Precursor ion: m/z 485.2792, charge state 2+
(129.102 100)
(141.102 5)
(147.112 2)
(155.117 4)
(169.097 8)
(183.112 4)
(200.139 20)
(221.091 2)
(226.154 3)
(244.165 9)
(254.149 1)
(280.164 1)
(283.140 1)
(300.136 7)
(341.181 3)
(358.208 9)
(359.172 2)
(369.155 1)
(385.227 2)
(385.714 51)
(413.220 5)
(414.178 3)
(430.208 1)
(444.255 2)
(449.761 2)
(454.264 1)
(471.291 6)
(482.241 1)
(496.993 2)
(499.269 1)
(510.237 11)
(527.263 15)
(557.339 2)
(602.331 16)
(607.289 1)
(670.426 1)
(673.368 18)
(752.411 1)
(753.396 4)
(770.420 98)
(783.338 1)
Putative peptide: AKPAMLNPK (high, 99%)
Molecular formula: C43H76N12O11S; Explained intensity: 92%; Source protein: Probable inactive serine protease 37 (PRSS37, A4D1T9); Position in protein: 106-114; Protein's organism: Homo sapiens; Observed mass: 968.544 Da; Order taken from the database: none
Interpreted peaks: 129.10 is y1-H2O, 141.10 is int. PA-CO, 147.11 is y1, 169.10 is int. PA, 183.11 is b2-NH3, 200.14 is b2, 226.15 is y2-H2O, 244.17 is y2, 280.16 is b3-NH3, 300.14 is int. PAM, 341.18 is y3-NH3, 358.21 is y3, 359.17 is int. MLN, 385.71 is y7^2, 413.22 is int. PAML, 430.21 is int. AMLN, 449.76 is y8^2, 454.26 is y4-NH3, 471.29 is y4, 482.24 is b5-NH3, 499.27 is b5, 527.26 is int. PAMLN, 602.33 is y5, 673.37 is y6, 753.40 is y7-NH3, 770.42 is y7

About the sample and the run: Source organism: Homo sapiens. The method of fragmentation was HCD.